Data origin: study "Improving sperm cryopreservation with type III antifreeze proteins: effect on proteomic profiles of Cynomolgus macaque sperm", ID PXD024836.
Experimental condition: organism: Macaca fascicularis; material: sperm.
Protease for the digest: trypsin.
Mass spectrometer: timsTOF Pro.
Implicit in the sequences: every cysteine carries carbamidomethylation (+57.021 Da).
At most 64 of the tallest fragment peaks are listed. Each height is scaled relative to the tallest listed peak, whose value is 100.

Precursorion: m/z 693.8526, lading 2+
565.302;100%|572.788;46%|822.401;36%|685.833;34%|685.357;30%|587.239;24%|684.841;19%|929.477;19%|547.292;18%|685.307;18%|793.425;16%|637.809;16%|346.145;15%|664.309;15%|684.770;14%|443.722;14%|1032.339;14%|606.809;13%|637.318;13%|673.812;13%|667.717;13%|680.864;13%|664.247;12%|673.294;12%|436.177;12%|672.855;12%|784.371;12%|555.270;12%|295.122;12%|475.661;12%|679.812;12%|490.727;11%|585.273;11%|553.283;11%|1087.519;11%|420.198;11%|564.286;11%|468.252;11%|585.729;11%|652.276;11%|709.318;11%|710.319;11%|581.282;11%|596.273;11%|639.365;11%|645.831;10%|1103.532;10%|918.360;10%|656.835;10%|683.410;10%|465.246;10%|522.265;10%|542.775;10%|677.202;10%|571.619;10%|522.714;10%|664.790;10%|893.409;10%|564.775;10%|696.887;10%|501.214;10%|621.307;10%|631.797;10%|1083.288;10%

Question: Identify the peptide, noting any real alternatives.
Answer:
1. IETNHNLPPSHK | 99%

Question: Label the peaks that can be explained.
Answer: y(8)^2 (465.246) | y(4) (468.252) | y(9)^2 (522.265) | y(5)-18 (547.292) | y(5) (565.302) | y(10)^2 (572.788) | precursor-18^2 (684.841) | b(6) (709.318) | b(7) (822.401) | y(8) (929.477) | b(10) (1103.532)

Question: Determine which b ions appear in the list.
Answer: b6, b7 and b10.

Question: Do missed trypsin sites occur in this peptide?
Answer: No, none.